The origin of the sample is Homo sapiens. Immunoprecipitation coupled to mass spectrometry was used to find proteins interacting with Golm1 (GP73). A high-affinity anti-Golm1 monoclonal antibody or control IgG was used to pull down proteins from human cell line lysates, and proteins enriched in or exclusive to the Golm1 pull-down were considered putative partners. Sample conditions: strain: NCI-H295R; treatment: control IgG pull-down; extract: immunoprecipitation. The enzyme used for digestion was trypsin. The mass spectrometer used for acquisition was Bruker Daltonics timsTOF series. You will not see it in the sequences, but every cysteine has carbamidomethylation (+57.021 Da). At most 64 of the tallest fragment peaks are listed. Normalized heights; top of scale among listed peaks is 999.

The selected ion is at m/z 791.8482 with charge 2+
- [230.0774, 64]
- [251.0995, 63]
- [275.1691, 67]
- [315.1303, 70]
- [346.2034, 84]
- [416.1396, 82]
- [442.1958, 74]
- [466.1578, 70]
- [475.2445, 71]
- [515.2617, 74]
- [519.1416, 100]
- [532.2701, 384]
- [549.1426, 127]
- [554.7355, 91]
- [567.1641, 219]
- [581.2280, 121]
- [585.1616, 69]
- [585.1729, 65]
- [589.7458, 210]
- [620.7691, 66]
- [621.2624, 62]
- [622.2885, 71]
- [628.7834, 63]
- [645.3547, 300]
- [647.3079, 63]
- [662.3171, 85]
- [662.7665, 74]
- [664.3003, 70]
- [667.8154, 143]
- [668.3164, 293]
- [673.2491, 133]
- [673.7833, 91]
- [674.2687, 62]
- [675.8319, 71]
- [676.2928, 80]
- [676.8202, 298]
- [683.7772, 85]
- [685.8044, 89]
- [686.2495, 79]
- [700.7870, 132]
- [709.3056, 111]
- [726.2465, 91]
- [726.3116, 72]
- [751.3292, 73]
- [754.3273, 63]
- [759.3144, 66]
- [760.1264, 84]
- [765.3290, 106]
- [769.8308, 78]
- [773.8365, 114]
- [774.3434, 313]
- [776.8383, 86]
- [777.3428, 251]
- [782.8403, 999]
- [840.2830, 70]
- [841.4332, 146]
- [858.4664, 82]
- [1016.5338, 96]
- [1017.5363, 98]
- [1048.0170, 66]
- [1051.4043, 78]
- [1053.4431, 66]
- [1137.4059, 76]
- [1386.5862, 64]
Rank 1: DDPSQSANVLGEAQK with an aluminium ion in place of three protons (+23.958 Da) (unlocalised)
Probability correct: 90%
Could also be: -
Protein: Immunoglobulin G-binding protein A (spa, P38507)
Position in protein: 70-84
Neutral mass: 1581.682 Da
Matched peaks: 782.84: precursor-H2O++; 532.27: y5; 645.35: y6; 567.16: b5; 841.43: y8-NH3; 549.14: b5-H2O; 1017.54: y10 isotope; 1016.53: y10; 346.20: y3; 858.47: y8; 475.24: y4; 275.17: y2